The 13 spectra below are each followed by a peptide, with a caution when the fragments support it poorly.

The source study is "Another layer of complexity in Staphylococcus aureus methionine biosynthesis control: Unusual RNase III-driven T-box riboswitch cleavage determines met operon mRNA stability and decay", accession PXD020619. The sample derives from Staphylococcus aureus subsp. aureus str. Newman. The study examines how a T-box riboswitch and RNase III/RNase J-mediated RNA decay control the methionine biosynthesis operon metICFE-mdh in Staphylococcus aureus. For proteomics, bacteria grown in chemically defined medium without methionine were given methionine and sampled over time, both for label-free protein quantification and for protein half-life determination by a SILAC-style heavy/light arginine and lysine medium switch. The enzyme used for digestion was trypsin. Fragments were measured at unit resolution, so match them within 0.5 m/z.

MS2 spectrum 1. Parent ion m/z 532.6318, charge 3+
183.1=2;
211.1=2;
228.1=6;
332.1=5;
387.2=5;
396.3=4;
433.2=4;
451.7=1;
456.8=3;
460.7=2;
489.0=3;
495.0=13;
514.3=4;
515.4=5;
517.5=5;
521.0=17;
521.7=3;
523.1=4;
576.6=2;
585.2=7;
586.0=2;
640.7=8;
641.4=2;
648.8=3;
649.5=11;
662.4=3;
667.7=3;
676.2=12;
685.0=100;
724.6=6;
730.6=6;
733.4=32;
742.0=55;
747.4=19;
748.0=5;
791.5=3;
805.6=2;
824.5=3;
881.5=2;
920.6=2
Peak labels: 662.4 (y5) | 791.5 (y6 +E) | 396.3 (y6(2+)) | 920.6 (y7 +E) | 460.7 (y7(2+)) | 517.5 (y8(2+) +L) | 585.2 (y9(2+) +K(+8.01)) | 649.5 (y10(2+) +Q) | 685.0 (y11(2+) +A) | 742.0 (y12(2+) +N) | 495.0 (y12(3+)) | 228.1 (b2 +LN) | 805.6 (b7) | 515.4 (y4-H2O) | 211.1 (b2-NH3) | 640.7 (y10-H2O(2+) or y10-NH3(2+)) | 676.2 (b6 or y11-H2O(2+))
Proposed peptides: {"LNAQK(+8.01)LEEENK(+8.01)QK(+8.01)": "99%"}
Theoretical neutral mass: 1594.8741 Da
Bond coverage: 8 of 12
Protein match: ATP synthase subunit b (atpF, A6QIV1)

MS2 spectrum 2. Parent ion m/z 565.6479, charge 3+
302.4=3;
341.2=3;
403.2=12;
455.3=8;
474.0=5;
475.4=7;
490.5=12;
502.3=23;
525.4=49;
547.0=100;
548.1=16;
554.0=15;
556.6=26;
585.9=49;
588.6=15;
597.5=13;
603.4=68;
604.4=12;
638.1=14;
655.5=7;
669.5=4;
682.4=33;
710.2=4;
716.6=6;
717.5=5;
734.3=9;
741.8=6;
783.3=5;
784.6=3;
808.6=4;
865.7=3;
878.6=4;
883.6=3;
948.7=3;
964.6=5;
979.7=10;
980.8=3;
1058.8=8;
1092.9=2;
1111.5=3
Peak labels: 403.2 (y3 +NNR) | 502.3 (y4 +V) | 603.4 (y5 +T) | 302.4 (y5(2+)) | 716.6 (y6 +I) | 585.9 (y11(2+)) | 525.4 (b4) | 808.6 (b7 +PGE) | 865.7 (b8 +G) | 979.7 (b9 +N) | 490.5 (b9(2+)) | 547.0 (b10(2+) +I) | 597.5 (b11(2+) +T) | 588.6 (b11-H2O(2+)) | 638.1 (b12-H2O(2+)) | 604.4 (y5 iso1) | 980.8 (b9 iso1)
Proposed peptides: {"(+57.02)-VRLVPGEGNITVNNR": "60%", "something unlisted": "40%"}

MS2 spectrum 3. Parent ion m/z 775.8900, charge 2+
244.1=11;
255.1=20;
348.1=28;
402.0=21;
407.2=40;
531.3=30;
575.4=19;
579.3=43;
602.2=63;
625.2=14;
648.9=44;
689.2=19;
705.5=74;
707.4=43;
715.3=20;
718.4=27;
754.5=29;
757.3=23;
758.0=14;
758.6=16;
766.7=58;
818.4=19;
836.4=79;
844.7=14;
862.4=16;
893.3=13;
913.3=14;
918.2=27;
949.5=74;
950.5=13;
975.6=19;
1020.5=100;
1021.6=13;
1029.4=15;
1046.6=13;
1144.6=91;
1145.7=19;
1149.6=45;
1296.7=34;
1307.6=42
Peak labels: 244.1 (y2 +PK) | 407.2 (y3 +Y) | 579.3 (y5 +GD) | 707.4 (y6 +K) | 836.4 (y7 +E) | 949.5 (y8 +I) | 1020.5 (y9 +A) | 1149.6 (y10 +E) | 575.4 (y10(2+)) | 1296.7 (y11 +F) | 648.9 (y11(2+)) | 705.5 (y12(2+) +L) | 255.1 (b2 +(+26.02)-DL) | 531.3 (b4 +FE) | 602.2 (b5 +A) | 715.3 (b6 +I) | 1029.4 (b9 +EKG) | 1144.6 (b10 +D) | 1307.6 (b11 +Y) | 818.4 (y7-H2O) | 766.7 (precursor-H2O(2+)) | 950.5 (y8 iso1) | 1021.6 (y9 iso1) | 1145.7 (b10 iso1)
Proposed peptides: {"(+26.02)-DLFEAIEKGDYPK": "90%"}
Theoretical neutral mass: 1549.7664 Da
Bond coverage: 11 of 12

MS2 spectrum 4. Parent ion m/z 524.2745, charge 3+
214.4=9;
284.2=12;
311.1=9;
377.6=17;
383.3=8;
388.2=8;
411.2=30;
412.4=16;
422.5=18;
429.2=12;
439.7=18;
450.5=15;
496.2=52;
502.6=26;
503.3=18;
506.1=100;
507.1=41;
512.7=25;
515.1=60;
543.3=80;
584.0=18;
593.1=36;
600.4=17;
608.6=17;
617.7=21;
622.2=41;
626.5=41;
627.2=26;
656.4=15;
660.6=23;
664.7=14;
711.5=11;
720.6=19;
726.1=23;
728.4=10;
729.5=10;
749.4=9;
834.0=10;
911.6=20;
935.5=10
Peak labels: 429.2 (y3 +PFR(+10.01)) | 543.3 (y4 +N) | 422.5 (y7(2+) +NSV) | 593.1 (y10(2+) +ELV) | 728.4 (b7) | 515.1 (b10(2+) +NSV) | 411.2 (y3-H2O) | 506.1 (b10-H2O(2+))
Proposed peptides: {"SGEIELVNSVNPFR(+10.01)": "60%", "something unlisted": "40%"}

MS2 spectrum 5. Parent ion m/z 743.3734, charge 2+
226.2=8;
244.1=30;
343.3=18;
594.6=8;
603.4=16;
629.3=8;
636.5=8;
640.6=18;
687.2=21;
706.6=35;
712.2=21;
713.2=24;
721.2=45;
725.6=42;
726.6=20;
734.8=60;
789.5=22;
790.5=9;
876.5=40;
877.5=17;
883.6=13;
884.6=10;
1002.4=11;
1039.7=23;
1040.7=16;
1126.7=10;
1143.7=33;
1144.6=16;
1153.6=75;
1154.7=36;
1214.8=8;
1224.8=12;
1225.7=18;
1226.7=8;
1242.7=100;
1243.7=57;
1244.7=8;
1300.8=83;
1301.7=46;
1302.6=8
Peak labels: 244.1 (y2 +PK) | 343.3 (y3 +V) | 603.4 (y5 +ME) | 789.5 (y7 +SV) | 876.5 (y8 +S) | 1039.7 (y9 +Y) | 1153.6 (y10 +N) | 1300.8 (y11 +F) | 883.6 (b7) | 1143.7 (b9 +ME) | 1242.7 (b10 +V) | 226.2 (y2-H2O) | 734.8 (precursor-H2O(2+)) | 790.5 (y7 iso1) | 877.5 (y8 iso1) | 1040.7 (y9 iso1) | 1144.6 (b9 iso1) | 1154.7 (y10 iso1) | 1243.7 (b10 iso1) | 1301.7 (y11 iso1)
Proposed peptides: {"(+57.02)-KFNYSSVMEVPK": "80%", "K(+57.02)FNYSSVMEVPK": "10%"}
The doubt is over which residue is modified.
Protein match: Large ribosomal subunit protein uL5 (rplE, A6QJ80)

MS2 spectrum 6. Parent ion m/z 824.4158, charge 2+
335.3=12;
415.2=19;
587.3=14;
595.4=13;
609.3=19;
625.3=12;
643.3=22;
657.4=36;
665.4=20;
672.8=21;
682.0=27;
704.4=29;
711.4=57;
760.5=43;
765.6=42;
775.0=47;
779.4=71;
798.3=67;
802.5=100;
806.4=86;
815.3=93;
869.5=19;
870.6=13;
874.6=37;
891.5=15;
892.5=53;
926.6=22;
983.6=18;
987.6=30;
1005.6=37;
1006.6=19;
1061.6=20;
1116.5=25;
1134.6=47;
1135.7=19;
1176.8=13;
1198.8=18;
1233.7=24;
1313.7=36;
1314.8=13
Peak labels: none made
Proposed peptides: no peptide assigned

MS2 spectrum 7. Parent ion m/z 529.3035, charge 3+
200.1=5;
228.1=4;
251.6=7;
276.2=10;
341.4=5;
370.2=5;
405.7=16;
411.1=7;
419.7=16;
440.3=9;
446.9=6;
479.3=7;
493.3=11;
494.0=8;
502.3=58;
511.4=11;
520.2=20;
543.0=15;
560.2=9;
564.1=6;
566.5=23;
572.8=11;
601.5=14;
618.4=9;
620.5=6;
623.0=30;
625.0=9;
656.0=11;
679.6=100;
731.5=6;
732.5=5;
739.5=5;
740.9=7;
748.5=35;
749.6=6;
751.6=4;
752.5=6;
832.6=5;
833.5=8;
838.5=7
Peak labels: 276.2 (y2 +TR) | 502.3 (y4 +PE) | 601.5 (y5 +V) | 748.5 (y6 +F) | 440.3 (y11(3+)) | 511.4 (b4) | 739.5 (b6 +EV) | 370.2 (b6(2+)) | 838.5 (b7 +V) | 419.7 (b7(2+)) | 543.0 (b9(2+) +FV) | 656.0 (b11(2+) +PE) | 493.3 (b8(2+) or b4-H2O) | 749.6 (y6 iso1)
Proposed peptides: {"(+26.02)-KLDKEVVFVPETR": "70%", "something unlisted": "30%"}

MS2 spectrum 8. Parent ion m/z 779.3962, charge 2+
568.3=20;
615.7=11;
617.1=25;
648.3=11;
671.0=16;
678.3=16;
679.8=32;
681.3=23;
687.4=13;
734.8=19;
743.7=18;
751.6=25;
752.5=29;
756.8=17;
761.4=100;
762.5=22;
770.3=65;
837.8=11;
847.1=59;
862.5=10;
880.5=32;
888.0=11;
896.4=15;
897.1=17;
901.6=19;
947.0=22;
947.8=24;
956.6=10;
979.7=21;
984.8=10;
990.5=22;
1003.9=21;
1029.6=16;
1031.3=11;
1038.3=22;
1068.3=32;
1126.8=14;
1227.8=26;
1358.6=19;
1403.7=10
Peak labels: 568.3 (y5) | 681.3 (y6 +I) | 752.5 (y7 +A) | 880.5 (y8 +Q) | 979.7 (y9 +V) | 1126.8 (y10 +M(+15.99)) | 1227.8 (y11 +T) | 1358.6 (y12 +M) | 679.8 (y12(2+)) | 678.3 (b6) | 990.5 (b9 +QAI) | 1403.7 (b13) | 862.5 (y8-H2O) | 770.3 (precursor-H2O(2+))
Proposed peptides: {"AQMTM(+15.99)VQAINDALK(+8.01)": "95%"}
Theoretical neutral mass: 1556.7782 Da
Bond coverage: 9 of 13

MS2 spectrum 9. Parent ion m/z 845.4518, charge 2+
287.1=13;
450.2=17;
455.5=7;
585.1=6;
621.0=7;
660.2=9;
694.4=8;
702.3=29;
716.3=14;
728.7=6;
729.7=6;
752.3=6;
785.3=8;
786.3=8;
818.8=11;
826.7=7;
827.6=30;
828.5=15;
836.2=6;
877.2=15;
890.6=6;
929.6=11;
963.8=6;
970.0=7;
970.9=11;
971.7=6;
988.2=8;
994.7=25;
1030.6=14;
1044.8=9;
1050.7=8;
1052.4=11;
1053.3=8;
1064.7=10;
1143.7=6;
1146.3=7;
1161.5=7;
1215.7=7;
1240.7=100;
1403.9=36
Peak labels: 716.3 (y6) | 1030.6 (y8 +WQ) | 1143.7 (y9 +L) | 1240.7 (y10 +P) | 621.0 (y10(2+)) | 1403.9 (y11 +Y) | 702.3 (y11(2+)) | 287.1 (b2 +(+57.02)-TQ) | 450.2 (b3 +Y) | 660.2 (b5 +PL) | 1215.7 (b9) | 826.7 (y7-H2O) | 827.6 (y7-NH3) | 828.5 (y7-NH3 iso1)
Proposed peptides: {"(+57.02)-TQYPLWQQLNTLK": "60%", "something unlisted": "40%"}

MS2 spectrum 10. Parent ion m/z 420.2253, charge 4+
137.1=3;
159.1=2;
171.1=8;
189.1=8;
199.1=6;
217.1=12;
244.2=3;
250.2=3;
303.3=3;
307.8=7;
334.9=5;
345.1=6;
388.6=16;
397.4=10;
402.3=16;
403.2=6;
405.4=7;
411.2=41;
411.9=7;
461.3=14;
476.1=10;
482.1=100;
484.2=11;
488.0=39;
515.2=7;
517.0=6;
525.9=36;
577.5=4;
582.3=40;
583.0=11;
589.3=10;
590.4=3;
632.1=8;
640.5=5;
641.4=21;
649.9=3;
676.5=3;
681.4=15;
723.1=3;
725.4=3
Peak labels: 461.3 (y9(2+)) | 525.9 (y10(2+) +E) | 582.3 (y11(2+) +I) | 388.6 (y11(3+)) | 632.1 (y12(2+) +V) | 488.0 (y14(3+) +QA) | 217.1 (b2 +SE) | 345.1 (b3 +Q) | 515.2 (b5 +AV) | 476.1 (b9(2+)) | 649.9 (b12(2+) +PLH) | 137.1 (y1-H2O) | 199.1 (b2-H2O) | 189.1 (a2)
Proposed peptides: {"SEQAVIEGHPLHPGAK(+8.01)": "99%"}
Theoretical neutral mass: 1676.8726 Da
Bond coverage: 8 of 15
Protein match: Aerobactin biosynthesis IucA/IucC family protein (NWMN_2082, A0A0H3K9S8)

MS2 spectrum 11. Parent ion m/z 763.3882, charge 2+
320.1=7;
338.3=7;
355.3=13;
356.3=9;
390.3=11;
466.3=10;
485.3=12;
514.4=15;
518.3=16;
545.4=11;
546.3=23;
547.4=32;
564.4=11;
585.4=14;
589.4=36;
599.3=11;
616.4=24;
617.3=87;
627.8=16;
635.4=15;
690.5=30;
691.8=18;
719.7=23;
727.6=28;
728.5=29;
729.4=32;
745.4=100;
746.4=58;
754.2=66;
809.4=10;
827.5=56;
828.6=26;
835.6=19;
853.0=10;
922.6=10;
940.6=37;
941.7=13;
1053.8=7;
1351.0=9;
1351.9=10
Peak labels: 690.5 (y6) | 827.5 (y7 +H) | 940.6 (y8 +I) | 1053.8 (y9 +L) | 727.6 (y13(2+)) | 585.4 (b6) | 835.6 (b8 +IH) | 809.4 (y7-H2O) | 922.6 (b9 or y8-H2O) | 754.2 (precursor-H2O(2+)) | 828.6 (y7 iso1) | 941.7 (y8 iso1)
Proposed peptides: {"AAQSNLIHSNKADR via the M+1 peak": "30%", "AAQ(+0.98)SNLIHSNKADR": "10%", "something unlisted": "60%"}

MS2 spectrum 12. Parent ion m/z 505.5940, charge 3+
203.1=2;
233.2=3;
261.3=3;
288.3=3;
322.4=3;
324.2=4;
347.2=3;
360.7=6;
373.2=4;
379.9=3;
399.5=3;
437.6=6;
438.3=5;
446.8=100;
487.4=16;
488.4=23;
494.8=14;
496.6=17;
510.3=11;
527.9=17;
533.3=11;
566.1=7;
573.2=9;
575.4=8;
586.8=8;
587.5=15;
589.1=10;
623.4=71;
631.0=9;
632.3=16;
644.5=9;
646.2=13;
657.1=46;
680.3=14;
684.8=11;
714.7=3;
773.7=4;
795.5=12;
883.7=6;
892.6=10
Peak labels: 533.3 (y4) | 632.3 (y5 +V) | 795.5 (y6 +Y) | 892.6 (y7 +P) | 446.8 (y7(2+)) | 510.3 (b4) | 623.4 (b5 +L) | 360.7 (b6(2+) +P) | 883.7 (b7 +Y) | 684.8 (b11(2+))
Proposed peptides: {"(+57.02)-HMALLPYVKEEQ": "65%", "H(+57.02)MALLPYVKEEQ": "5%", "something unlisted": "30%"}
The doubt is over which residue is modified.

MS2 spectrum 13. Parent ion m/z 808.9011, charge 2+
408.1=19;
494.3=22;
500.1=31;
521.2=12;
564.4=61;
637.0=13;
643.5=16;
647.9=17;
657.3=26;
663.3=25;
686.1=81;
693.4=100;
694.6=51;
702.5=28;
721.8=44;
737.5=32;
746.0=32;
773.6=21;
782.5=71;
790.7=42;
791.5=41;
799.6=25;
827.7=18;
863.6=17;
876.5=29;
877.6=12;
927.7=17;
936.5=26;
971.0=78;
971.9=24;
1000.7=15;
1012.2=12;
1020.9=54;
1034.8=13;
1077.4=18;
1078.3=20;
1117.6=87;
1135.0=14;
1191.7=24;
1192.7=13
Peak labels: 500.1 (y5) | 663.3 (y6 +Y) | 1117.6 (b9) | 657.3 (b11(2+) +PV) | 721.8 (b12(2+) +E) | 936.5 (b8-H2O)
Proposed peptides: {"(+26.02)-HGYEVDKVYPVEGV": "25%", "something unlisted": "75%"}